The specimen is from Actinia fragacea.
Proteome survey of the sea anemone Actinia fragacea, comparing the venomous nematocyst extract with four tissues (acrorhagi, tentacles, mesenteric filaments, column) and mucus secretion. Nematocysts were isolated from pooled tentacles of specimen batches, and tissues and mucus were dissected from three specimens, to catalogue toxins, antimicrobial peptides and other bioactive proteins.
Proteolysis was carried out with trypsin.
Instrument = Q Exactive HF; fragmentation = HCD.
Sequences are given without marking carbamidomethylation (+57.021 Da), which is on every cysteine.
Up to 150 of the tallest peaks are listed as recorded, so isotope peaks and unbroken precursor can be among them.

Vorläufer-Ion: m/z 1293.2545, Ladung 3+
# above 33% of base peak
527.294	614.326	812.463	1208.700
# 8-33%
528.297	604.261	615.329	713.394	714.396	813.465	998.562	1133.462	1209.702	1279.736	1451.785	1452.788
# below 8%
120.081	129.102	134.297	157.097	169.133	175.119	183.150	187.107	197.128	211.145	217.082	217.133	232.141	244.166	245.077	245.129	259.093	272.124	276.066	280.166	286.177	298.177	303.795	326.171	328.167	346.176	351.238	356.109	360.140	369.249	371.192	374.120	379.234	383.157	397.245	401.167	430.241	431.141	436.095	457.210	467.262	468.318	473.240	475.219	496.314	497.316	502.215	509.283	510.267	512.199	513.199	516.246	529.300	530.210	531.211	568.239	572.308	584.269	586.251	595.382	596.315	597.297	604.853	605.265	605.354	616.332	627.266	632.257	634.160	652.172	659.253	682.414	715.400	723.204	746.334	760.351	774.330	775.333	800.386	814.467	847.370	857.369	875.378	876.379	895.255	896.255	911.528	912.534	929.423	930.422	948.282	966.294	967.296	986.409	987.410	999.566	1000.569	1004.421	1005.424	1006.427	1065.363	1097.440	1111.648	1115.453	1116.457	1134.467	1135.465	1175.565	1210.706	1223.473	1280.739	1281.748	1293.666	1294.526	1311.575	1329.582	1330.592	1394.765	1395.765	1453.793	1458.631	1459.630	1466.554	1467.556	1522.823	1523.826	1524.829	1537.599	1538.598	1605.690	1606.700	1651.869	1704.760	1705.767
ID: GVDEEPFTEEPVEFVCDCSEAGDAPLSVVVSPPTGR
How sure: 0.99
Modified residues: only the fixed ones; Precursor mass error: +1.8 ppm; Matched intensity: 91%; Cleavages seen: 29 of 35; Precursor neutral mass: 3876.742 Da; Order taken from the database: G1-V2, P11-V12, C16-S19, P33-T34
Labelled peaks: 175.119 is y1 | 232.141 is y2 | 430.241 is y4 | 527.294 is y5 | 614.326 is y6 | 713.394 is y7 | 812.463 is y8 | 911.528 is y9 | 998.562 is y10 | 1111.648 is y11 | 1208.700 is y12 | 604.853 is y12++ | 1279.736 is y13 | 1394.765 is y14 | 1451.785 is y15 | 1522.823 is y16 | 1651.869 is y17 | 157.097 is b2 | 272.124 is b3 | 401.167 is b4 | 530.210 is b5 | 627.266 is b6 | 774.330 is b7 | 875.378 is b8 | 1004.421 is b9 | 1133.462 is b10 | 1329.582 is b12 | 1458.631 is b13 | 1605.690 is b14 | 1704.760 is b15 | 509.283 is y5-H2O | 510.267 is y5-NH3 | 596.315 is y6-H2O | 597.297 is y6-NH3 | 383.157 is b4-H2O | 512.199 is b5-H2O | 857.369 is b8-H2O | 986.409 is b9-H2O | 1115.453 is b10-H2O | 1311.575 is b12-H2O | 129.102 is a2 | 502.215 is a5 | 746.334 is a7 | 169.133 is internal-PV-CO | 183.150 is internal-PL-CO | 187.107 is internal-SV | 197.128 is internal-PV | 211.145 is internal-PL | 217.082 is internal-SE | 217.133 is internal-PF-CO | 245.077 is internal-DE | 245.129 is internal-PF | 259.093 is internal-EE | 276.066 is internal-CD | 280.166 is internal-PLS-H2O | 286.177 is internal-SVV | 298.177 is internal-PLS | 326.171 is internal-EPV | 328.167 is internal-PFT-H2O | 346.176 is internal-PFT | 356.109 is internal-DEE-H2O | 360.140 is internal-TEE | 374.120 is internal-DEE | 397.245 is internal-PLSV | 436.095 is internal-CDC | 473.240 is internal-PVEF | 475.219 is internal-EPFT | 496.314 is internal-PLSVV | 572.308 is internal-PVEFV | 595.382 is internal-PLSVVV | 604.261 is internal-PFTEE | 120.081 is Imm-F | 497.316 is internal-PLSVV isotope | 513.199 is b5-H2O isotope | 528.297 is y5 isotope | 529.300 is y5 2nd isotope | 531.211 is b5 isotope | 605.265 is internal-PFTEE isotope | 605.354 is y12++ isotope | 615.329 is y6 isotope | 616.332 is y6 2nd isotope | 714.396 is y7 isotope | 715.400 is y7 2nd isotope | 775.333 is b7 isotope | 813.465 is y8 isotope | 814.467 is y8 2nd isotope | 876.379 is b8 isotope | 912.534 is y9 isotope | 987.410 is b9-H2O isotope | 999.566 is y10 isotope | 1000.569 is y10 2nd isotope | 1005.424 is b9 isotope | 1006.427 is b9 2nd isotope | 1116.457 is b10-H2O isotope | 1134.467 is b10 isotope | 1135.465 is b10 2nd isotope | 1209.702 is y12 isotope | 1210.706 is y12 2nd isotope | 1280.739 is y13 isotope | 1281.748 is y13 2nd isotope | 1330.592 is b12 isotope | 1395.765 is y14 isotope | 1452.788 is y15 isotope | 1453.793 is y15 2nd isotope | 1459.630 is b13 isotope | 1523.826 is y16 isotope | 1524.829 is y16 2nd isotope | 1606.700 is b14 isotope | 1705.767 is b15 isotope